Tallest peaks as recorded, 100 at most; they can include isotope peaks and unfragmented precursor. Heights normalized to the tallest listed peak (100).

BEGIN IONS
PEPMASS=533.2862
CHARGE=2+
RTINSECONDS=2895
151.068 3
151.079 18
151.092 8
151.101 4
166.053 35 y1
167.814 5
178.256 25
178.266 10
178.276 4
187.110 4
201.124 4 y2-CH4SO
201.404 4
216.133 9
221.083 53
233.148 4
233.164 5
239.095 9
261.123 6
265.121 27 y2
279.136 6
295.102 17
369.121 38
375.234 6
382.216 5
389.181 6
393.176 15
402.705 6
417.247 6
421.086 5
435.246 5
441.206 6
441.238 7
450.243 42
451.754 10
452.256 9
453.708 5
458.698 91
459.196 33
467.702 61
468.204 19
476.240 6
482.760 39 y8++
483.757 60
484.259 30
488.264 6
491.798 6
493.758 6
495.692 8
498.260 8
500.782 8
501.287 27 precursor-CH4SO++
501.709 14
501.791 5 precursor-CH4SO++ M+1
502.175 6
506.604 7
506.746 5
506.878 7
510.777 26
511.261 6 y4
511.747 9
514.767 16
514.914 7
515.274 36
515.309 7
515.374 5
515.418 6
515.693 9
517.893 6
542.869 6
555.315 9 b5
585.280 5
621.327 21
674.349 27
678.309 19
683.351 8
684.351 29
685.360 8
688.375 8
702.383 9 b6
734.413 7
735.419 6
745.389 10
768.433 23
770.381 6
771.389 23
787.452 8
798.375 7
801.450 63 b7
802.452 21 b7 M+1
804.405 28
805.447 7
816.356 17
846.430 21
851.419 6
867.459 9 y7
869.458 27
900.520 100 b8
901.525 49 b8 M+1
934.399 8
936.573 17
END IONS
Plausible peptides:
1) TPEKVFVVM(+15.99)	99%
Mods: oxidation on M9 | Elemental formula: C49H80N10O14S | Monoisotopic mass: 1064.5576 Da | Mass error: +0.2 ppm | Intensity explained: 25% | Source protein: Serine/threonine-protein kinase D2 (PRKD2, Q9BZL6) | Organism: Homo sapiens | Neutral mass: 1064.558 Da

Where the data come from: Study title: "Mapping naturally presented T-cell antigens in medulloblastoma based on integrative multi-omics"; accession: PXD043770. Sampled organism(s): Homo sapiens. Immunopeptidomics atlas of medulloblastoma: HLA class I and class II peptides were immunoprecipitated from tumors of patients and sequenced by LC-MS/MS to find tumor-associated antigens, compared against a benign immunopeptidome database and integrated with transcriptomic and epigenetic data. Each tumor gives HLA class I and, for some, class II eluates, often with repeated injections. Experimental condition: material: brain tumor tissue; clinical group: medulloblastoma; extract: HLA class I immunoprecipitation (W6/32). The peptides were not produced by a protease digestion step. Mass spectrometer Orbitrap Fusion Lumos, fragmentation CID.